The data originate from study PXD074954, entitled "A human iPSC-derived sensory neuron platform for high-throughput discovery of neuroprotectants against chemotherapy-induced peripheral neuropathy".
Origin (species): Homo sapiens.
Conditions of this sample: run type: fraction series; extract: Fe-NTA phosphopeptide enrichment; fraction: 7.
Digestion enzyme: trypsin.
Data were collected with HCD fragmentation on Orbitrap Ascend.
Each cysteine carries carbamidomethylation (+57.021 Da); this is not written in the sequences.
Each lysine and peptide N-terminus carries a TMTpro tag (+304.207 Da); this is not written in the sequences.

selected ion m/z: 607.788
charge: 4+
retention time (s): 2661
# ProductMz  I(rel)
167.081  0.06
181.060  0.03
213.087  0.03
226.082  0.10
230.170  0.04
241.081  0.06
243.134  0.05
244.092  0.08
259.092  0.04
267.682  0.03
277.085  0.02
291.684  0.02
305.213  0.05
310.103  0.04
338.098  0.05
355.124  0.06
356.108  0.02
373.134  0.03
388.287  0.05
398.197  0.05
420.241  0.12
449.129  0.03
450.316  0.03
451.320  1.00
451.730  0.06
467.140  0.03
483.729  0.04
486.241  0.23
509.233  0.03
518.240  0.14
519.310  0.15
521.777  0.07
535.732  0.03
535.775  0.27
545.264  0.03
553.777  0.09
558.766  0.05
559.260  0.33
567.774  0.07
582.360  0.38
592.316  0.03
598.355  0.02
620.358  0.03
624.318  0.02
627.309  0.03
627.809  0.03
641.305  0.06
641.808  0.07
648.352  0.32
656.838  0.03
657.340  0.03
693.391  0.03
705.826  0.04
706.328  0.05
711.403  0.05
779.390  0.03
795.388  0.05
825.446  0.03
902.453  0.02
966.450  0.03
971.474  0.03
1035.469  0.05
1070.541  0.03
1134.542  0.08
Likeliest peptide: DVEM[Oxidation]GNS[Phospho]VIEENEMK (secure)
Modified residues: oxidation on M4 and phosphorylation on S7 | Molecular formula: C85[13C]14H165N20[15N]4O39PS2 | Calculated mass: 2427.1196 Da
Fragment assignments:
226.082  EN-H2O internal
241.081  EE-H2O internal
243.134  IE internal
244.092  EN internal
259.092  EE internal
277.085  EM[Oxidation] internal
291.684  y2 2+
305.213  cleaved tag
355.124  EEN-H2O internal
373.134  EEN internal
420.241  b1
451.320  y1
519.310  b2
582.360  y2
620.358  a3
648.352  b3
693.391  y3-H2O
711.403  y3
795.388  b4
825.446  y4
902.453  b6-CH4SO
966.450  b6
1035.469  b7-H3PO4
1134.542  b8-H3PO4